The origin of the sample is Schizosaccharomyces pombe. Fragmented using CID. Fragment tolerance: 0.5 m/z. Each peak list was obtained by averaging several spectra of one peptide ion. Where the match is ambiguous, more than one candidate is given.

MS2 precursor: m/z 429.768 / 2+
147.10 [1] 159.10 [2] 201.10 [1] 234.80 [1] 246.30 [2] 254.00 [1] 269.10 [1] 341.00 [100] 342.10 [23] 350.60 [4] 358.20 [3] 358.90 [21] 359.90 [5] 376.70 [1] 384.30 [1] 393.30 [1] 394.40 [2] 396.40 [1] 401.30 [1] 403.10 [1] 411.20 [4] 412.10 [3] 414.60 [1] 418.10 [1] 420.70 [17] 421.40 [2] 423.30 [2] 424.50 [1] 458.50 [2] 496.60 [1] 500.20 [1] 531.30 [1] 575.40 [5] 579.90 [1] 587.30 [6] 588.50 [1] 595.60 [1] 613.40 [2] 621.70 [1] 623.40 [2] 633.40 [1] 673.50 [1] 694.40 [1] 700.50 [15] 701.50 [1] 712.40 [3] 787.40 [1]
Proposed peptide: ASLEVLVK 99%
Chemical formula: C39H71N9O12
Monoisotopic mass: 857.5222 Da
Source protein: Putative leucine--tRNA ligase, mitochondrial (SPAC4G8.09, Q09828)
Residues: 767-774
Organism: Schizosaccharomyces pombe
Peak annotations: 394.40 [y7^2], 420.70 [precursor-H2O^2], 587.30 [y5], 700.50 [y6], 701.50 [y6+i], 712.40 [b7]